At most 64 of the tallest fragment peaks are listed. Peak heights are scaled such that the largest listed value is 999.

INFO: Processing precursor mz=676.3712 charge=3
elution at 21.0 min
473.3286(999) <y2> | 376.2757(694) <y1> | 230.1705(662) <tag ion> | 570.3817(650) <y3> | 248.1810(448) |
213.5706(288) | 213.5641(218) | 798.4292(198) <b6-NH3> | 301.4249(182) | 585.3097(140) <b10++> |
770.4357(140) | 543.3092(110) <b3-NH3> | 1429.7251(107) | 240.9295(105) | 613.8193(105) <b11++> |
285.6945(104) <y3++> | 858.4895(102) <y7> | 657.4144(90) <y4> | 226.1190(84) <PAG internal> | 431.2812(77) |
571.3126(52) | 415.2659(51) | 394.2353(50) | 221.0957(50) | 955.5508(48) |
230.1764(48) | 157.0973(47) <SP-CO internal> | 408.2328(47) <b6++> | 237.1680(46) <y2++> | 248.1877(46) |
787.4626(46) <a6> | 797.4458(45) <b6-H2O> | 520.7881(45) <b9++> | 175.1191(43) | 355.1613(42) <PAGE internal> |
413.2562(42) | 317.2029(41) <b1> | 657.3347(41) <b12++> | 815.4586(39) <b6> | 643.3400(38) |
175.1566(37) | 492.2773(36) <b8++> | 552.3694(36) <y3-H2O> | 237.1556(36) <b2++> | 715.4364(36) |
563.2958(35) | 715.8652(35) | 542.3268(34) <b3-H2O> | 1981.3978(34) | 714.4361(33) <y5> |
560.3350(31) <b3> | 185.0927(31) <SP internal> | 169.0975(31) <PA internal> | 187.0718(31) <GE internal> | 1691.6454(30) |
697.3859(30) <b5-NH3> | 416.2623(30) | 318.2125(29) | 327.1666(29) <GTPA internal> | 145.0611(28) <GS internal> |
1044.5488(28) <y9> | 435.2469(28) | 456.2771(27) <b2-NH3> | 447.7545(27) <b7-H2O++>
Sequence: [TMT6plex]-SRSPGTPAGEGSGSPPK[TMT6plex]
Est. probability: 0.99
PTMs: a TMT 6/10/11-plex tag on the N-terminus and a TMT 6/10/11-plex tag on K17
Elemental formula: C80[13C]8H145N23[15N]2O29
Calculated monoisotopic mass: 2026.0849 Da
Explained intensity: 68%
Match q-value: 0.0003
From protein: Alpha-adducin (Add1, Q9QYC0)
Species: Mus musculus
Residues the ladder does not order: P4-T6, P7-A8

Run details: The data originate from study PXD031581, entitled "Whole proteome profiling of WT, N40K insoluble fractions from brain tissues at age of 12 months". This sample is of Mus musculus origin. The sample: run type: fraction series; material: hippocampus; time: 12 months of age; extract: RIPA-insoluble fraction (8 M urea, 2% SDS); tmt mix: wild type and N40K transgenic; fraction: 34. Proteolysis was carried out with trypsin. Peptides were fragmented with HCD and the spectra were recorded on Q Exactive HF.